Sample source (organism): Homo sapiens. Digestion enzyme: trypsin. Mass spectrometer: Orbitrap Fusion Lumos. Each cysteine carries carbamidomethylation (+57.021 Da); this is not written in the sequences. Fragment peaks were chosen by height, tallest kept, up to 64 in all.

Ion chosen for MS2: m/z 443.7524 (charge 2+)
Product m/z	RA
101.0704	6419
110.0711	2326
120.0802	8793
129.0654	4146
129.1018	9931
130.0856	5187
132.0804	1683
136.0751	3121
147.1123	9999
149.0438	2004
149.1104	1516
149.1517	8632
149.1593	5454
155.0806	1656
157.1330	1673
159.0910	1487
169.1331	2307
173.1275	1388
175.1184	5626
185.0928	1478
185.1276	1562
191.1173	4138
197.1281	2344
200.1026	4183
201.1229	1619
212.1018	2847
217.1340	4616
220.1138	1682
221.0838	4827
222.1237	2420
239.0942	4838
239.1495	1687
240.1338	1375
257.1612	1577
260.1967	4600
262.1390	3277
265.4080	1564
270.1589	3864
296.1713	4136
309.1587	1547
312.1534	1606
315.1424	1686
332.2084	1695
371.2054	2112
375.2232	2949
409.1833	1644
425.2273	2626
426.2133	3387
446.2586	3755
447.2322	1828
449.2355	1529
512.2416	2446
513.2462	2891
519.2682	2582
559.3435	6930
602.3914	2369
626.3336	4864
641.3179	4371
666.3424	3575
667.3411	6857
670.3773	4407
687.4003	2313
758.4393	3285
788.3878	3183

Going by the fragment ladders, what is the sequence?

The precursor sits at m/z 443.7524 with charge 2+, so the neutral mass is 885.490 Da.

y-ion series, C-terminus onward, starting at 19.018 (water plus a proton):
y1 147.1123: +128.0945 = K
y2 262.1390: +115.0267 = D
y3 375.2232: +113.0842 = L/I
y4 446.2586: +71.0354 = A
y5 559.3435: +113.0849 = L/I
y6 687.4003: +128.0568 = Q
y7 758.4393: +71.0390 = A
MH+ minus the last y ion: 128.06 = a gap that could be Q, or A + G

Here is the b series, read from the N-terminus and starting from a proton (1.007):
b ion 129.0654: +128.0581 = a gap that could be Q, or A + G
b ion 200.1026: +71.0372 = A

From these steps alone: [128.0581 Da]AQLALDK. L = Leu or Ile.

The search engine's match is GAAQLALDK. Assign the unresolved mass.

128.0581 = GA (calculated 128.059)
The peptide's calculated mass is 885.492 Da.

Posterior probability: 99%
Matched peaks:
m/z 101.0704: a2
m/z 129.0654: b2
m/z 129.1018: y1-18
m/z 130.0856: y1-17
m/z 147.1123: y1
m/z 200.1026: b3
m/z 262.1390: y2
m/z 371.2054: y7-17^2
m/z 375.2232: y3
m/z 446.2586: y4
m/z 559.3435: y5
m/z 670.3773: y6-17
m/z 687.4003: y6
m/z 758.4393: y7